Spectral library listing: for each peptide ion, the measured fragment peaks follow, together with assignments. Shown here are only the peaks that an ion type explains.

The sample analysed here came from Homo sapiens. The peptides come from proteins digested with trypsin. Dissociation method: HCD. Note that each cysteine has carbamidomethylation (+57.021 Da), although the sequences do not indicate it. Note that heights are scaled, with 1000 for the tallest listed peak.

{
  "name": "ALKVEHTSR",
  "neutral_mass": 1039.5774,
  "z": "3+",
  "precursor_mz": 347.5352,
  "peakList": [[157.135,1000,"a(2)"],[428.739,862,"y(7)^2"],[629.305,844,"y(5)"],[728.374,692,"y(6)"],[363.201,539,"y(3)"],[500.262,514,"y(4)"],[420.228,372,"y(7)-NH3^2"],[364.691,297,"y(6)^2"],[419.734,282,"y(7)-H2O^2"],[250.634,249,"y(4)^2"],[611.296,200,"y(5)-H2O"],[306.151,193,"y(5)-H2O^2"],[262.153,185,"y(2)"],[175.120,169,"y(1)"],[110.072,159,"imm H"],[485.279,143,"y(8)^2"],[482.250,139,"y(4)-H2O"],[323.857,137,"y(8)^3"],[185.129,136,"b(2)"],[355.685,132,"y(6)-H2O^2"],[241.628,117,"y(4)-H2O^2"],[315.155,106,"y(5)^2"],[242.187,98,"int(LK)"]]
}
Certainty: 0.99

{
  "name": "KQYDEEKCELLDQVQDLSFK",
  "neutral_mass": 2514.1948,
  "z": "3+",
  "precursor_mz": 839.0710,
  "peakList": [[129.102,1000,"y(1)-H2O"],[1079.534,510,"y(9)"],[1192.619,464,"y(10)"],[240.134,370,"b(2)-NH3"],[737.383,305,"y(6)"],[381.213,303,"y(3)"],[836.454,286,"y(7)"],[494.297,272,"y(4)"],[147.113,269,"y(1)"],[120.081,248,"b(2)-H2O^2"],[239.150,222,"b(2)-H2O"],[294.180,221,"y(2)"],[964.507,209,"y(8)"],[662.299,207,"b(10)^2"],[343.161,196,"int(DQV)"],[244.092,182,"int(DQ)"],[609.324,180,"y(5)"],[136.075,171,"imm Y"],[403.162,167,"int(CEL)"],[793.336,159,"b(6)"],[720.356,151,"y(6)-NH3"],[130.087,140,"y(1)-NH3"],[535.251,137,"b(4)"],[290.081,137,"int(CE)"]]
}
Certainty: 0.99

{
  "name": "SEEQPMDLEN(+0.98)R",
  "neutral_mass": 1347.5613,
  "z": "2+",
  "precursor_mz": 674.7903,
  "peakList": [[875.394,1000,"y(7)"],[217.082,260,"b(2)"],[189.087,158,"a(2)"],[240.098,157,"int(EQ-H2O)"],[346.125,155,"b(3)"],[258.109,100,"int(EQ)"],[175.120,99,"y(1)"],[438.200,97,"y(7)^2"],[647.301,83,"y(5)"],[532.274,47,"y(4)"],[340.151,46,"int(DLE-H2O)"],[358.161,41,"int(DLE)"],[493.225,41,"y(8)-H2O^2"],[1003.450,39,"y(8)"],[102.056,36,"imm E"],[1132.493,36,"y(9)"],[259.093,35,"int(EE)"],[419.188,33,"y(3)"],[474.183,28,"b(4)"],[778.341,27,"y(6)"]]
}
Certainty: 0.99